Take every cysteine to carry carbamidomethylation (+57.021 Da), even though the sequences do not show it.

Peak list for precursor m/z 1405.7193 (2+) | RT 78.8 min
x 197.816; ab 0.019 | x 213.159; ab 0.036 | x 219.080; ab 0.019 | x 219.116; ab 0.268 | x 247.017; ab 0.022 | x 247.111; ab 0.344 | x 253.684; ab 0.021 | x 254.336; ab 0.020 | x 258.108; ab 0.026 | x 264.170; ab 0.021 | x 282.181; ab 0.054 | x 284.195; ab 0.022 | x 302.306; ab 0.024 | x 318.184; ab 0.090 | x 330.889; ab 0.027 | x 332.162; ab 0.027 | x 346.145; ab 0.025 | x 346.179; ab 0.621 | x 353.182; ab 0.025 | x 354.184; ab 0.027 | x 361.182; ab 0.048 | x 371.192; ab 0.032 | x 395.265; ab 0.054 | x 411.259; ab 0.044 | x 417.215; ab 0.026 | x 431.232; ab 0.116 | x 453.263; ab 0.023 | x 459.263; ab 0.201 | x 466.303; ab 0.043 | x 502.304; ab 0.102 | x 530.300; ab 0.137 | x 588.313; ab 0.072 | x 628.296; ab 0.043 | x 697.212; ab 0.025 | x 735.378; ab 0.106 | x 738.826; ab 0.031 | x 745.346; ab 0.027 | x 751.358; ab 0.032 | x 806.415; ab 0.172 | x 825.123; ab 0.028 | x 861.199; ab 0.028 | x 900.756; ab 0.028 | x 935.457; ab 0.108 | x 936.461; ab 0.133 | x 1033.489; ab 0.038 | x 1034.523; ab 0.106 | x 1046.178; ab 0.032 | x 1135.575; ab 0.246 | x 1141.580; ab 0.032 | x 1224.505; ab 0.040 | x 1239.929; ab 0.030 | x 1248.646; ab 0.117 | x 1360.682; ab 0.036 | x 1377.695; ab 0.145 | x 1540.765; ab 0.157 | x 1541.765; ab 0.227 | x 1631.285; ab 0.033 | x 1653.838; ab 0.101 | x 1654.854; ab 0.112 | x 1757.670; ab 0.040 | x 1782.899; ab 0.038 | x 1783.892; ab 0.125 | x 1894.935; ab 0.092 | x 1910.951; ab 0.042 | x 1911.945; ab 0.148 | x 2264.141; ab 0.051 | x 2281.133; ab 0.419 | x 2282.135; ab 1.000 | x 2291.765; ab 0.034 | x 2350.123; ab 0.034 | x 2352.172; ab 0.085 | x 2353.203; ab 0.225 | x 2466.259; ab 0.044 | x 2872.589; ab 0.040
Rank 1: M[Oxidation]VVLAPSSVQELYELTVEAFNIADR (almost certain)
PTMs: oxidation on M1 | Chemical formula: C125H200N30O41S | Calculated mass: 2809.4208 Da | Precursor mass error: +1.2 ppm | Intensity explained: 75% | Bonds covered: 17 of 24 | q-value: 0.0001 | Organism: Acetivibrio thermocellus | Neutral mass: 2809.424 Da
Ion assignments:
y20 isotope	2282.135
b3	346.179
y20	2281.133
b2	247.111
a2	219.116
y10	1135.575
y13 isotope	1541.765
b4	459.263
y7	806.415
y13	1540.765
y12	1377.695
b5	530.300
y11	1248.646
y14 isotope	1654.854
y8	935.457
y9	1034.523
y6	735.378
a5	502.304
y14	1653.838
a3	318.184
y21	2352.172
y5	588.313
b4-64	395.265
b3-64	282.181
y3	361.182
b5-64	466.303
int(PSSVQE)	628.296
y16	1910.951
y15	1782.899
int(VL)	213.159
y12-17	1360.682
int(QEL)	371.192
int(QE)	258.108
int(QEL-18)	353.182
int(VLA)	284.195

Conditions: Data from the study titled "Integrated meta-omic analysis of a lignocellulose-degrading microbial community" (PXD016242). The peptides result from digestion with trypsin. Instrument: Q Exactive, HCD.